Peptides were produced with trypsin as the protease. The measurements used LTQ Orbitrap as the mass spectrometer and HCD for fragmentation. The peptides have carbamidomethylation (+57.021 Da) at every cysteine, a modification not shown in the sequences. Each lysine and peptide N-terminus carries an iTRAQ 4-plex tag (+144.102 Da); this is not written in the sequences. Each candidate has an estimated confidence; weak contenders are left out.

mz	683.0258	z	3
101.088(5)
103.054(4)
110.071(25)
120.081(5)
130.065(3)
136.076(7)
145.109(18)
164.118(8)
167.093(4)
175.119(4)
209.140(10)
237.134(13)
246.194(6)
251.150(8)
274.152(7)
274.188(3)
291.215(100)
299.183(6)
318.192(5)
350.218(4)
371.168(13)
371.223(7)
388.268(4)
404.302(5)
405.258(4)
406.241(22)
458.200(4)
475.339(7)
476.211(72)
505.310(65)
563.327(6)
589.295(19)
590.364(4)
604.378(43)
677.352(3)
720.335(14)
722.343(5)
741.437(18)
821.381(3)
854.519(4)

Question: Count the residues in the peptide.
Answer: Length: 16 residues.

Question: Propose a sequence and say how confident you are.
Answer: ESDIMTTN[Deamidated]GVIHVVDK
Confidence in the match: 0.90

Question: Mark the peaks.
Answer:
110.071 imm. H
145.109 whole tag
209.140 internal HV-CO
237.134 internal HV
251.150 internal IH
274.152 b1
274.188 y1-NH3
291.215 y1
350.218 internal VIH
371.223 y5++
406.241 y2
458.200 b3-H2O
476.211 b3
505.310 y3
563.327 y9++
589.295 b4
604.378 y4
677.352 parent-NH3+++
720.335 b5
722.343 b12++
741.437 y5
821.381 b6
854.519 y6

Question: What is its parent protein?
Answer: Periostin (POSTN, Q15063), residues 611 to 626.